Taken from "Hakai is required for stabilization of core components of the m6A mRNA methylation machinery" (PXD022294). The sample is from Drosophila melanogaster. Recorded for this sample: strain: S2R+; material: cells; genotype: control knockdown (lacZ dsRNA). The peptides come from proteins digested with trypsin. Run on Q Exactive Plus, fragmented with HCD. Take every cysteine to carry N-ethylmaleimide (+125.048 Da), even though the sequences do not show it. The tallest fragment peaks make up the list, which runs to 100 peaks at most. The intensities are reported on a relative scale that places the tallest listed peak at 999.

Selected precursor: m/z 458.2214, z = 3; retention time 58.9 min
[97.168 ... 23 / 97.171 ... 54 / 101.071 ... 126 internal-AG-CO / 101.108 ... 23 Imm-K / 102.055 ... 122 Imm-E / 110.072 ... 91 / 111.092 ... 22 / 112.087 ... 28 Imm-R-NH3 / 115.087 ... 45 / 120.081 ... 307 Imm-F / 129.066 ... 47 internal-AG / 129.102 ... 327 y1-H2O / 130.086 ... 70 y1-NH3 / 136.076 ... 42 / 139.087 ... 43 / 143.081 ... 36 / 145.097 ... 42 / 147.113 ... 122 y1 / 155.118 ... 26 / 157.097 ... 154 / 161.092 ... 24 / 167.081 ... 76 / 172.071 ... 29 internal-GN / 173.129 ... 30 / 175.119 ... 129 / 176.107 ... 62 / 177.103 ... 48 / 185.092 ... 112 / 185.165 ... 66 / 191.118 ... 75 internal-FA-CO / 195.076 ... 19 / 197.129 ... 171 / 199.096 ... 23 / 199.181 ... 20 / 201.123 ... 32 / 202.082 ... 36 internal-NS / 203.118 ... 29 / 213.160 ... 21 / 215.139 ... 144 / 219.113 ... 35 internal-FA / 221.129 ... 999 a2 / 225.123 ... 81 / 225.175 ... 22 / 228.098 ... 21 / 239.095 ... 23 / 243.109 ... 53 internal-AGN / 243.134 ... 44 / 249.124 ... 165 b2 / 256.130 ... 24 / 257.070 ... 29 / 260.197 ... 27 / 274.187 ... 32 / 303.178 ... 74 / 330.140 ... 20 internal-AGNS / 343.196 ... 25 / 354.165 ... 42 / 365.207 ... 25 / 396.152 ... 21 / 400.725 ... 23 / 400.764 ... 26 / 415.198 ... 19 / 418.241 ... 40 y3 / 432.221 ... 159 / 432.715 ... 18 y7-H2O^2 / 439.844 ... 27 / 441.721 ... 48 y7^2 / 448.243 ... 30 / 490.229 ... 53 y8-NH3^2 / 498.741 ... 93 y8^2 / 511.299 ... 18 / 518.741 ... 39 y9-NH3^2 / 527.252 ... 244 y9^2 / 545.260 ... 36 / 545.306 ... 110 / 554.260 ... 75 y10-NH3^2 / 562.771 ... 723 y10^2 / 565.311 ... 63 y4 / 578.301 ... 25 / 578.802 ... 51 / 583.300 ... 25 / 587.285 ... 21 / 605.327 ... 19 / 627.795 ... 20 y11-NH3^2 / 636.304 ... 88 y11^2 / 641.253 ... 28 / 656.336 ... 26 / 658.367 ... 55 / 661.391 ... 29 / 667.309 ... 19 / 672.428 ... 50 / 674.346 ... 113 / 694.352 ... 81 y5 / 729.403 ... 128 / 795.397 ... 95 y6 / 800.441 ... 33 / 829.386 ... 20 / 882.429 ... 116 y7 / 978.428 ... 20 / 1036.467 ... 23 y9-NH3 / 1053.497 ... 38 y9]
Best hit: TFAGNSTEFRDK (99%)
Molecular formula: C59H89N17O21
Calculated mass: 1371.6419 Da
Bond coverage: 10 of 11
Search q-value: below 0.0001
Neutral mass: 1371.642 Da
Residues the ladder does not order: R10-D11